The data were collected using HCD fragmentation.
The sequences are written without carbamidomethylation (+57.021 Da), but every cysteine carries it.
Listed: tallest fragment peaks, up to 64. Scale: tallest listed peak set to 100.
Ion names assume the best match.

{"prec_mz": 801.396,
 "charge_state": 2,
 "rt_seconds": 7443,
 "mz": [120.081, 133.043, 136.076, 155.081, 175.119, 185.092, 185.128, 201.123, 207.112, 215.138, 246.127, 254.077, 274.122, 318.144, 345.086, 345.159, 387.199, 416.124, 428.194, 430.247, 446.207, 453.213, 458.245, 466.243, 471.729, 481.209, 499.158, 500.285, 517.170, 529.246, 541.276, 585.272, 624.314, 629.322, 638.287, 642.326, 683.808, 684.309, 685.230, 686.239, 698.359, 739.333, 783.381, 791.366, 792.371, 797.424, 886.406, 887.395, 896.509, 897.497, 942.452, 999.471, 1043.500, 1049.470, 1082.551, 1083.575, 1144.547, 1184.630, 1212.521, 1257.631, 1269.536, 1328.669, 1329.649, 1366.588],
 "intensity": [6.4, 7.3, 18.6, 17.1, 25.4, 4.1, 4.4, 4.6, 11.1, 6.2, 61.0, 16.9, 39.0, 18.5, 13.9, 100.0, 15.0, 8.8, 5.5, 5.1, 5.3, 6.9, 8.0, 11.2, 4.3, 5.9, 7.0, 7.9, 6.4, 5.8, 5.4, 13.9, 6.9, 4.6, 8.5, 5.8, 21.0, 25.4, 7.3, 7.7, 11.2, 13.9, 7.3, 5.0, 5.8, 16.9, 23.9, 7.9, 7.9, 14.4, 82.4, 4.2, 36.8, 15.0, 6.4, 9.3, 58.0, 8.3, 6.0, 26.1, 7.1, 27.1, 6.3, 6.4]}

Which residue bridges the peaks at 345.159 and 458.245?
The difference is 113.086, which corresponds to leucine or isoleucine (L/I), residue mass 113.084.

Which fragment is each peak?
175.119 y1+; 387.199 y3+; 500.285 y4+; 629.322 y5+; 942.452 y8+; 471.729 y8++; 1043.500 y9+; 1144.547 y10+; 1257.631 y11+; 1328.669 y12+; 274.122 b2+; 345.159 b3+; 458.245 b4+; 541.276 b5-H2O+; 642.326 b6-H2O+; 133.043 a1+; 246.127 a2+; 430.247 a4+; 185.092 int PS; 185.128 int LA; 215.138 int LT

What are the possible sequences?
1) CLALTTPSEELPDR	firm, 99%

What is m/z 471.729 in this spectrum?
The ion y8++ accounts for m/z 471.729: the last 8 residues (PSEELPDR), charge 2+.